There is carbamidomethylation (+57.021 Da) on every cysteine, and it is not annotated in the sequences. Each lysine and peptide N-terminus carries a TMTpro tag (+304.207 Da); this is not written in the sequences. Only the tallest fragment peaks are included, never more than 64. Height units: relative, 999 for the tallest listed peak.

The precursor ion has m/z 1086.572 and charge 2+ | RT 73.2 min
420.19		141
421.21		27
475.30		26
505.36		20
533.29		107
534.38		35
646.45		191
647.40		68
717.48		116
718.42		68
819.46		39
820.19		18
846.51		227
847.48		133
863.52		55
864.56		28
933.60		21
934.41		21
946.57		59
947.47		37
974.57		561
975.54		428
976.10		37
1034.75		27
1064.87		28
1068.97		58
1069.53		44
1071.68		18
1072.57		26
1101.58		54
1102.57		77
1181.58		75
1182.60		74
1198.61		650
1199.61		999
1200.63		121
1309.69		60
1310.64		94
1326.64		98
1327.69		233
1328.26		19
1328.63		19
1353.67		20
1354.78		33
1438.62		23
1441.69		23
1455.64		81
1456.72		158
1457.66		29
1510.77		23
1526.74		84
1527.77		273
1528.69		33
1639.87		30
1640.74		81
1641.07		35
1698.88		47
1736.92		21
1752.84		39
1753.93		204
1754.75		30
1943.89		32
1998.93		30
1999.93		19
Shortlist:
1. DLLAEQPPANSTGVWNR [0.99]
Modifications: only the fixed ones | Formula: C89[13C]7H151N25[15N]2O30 | Calculated mass: 2171.1296 Da | Cleavages seen: 10 of 16 | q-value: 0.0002 | Observed mass: 2171.129 Da
Fragment assignments: y11 at 1198.61, b6 at 974.57, b6 isotope at 975.54, b5 at 846.51, b3 at 646.45, b1 at 420.19, b5 isotope at 847.48, b4 at 717.48, b2 at 533.29, y12 at 1326.64, y14 at 1526.74, y13 at 1455.64, y11-NH3 at 1181.58, b3 isotope at 647.40, b4 isotope at 718.42, y12-NH3 at 1309.69, a6 at 946.57, y10 at 1101.58, y7 at 819.46, y16 at 1752.84, b2 isotope at 534.38, y15 at 1639.87, b1 isotope at 421.21, y3 at 475.30, y13-NH3 at 1438.62, y8 at 933.60, a2 at 505.36, b10 at 1353.67, b7 at 1071.68

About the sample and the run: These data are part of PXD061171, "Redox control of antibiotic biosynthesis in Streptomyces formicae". Species: Streptomyces formicae. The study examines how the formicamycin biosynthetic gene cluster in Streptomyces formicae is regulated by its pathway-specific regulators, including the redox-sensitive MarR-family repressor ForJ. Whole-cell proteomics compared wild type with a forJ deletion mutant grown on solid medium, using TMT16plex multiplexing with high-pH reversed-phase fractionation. Recorded for this sample: material: whole-cell biomass; medium: SFM agar; time: 5 days growth. Protein digestion was performed with trypsin. Fragmentation by CID; spectra measured on Orbitrap Eclipse. The fragment scans are low resolution (about ±0.5 m/z).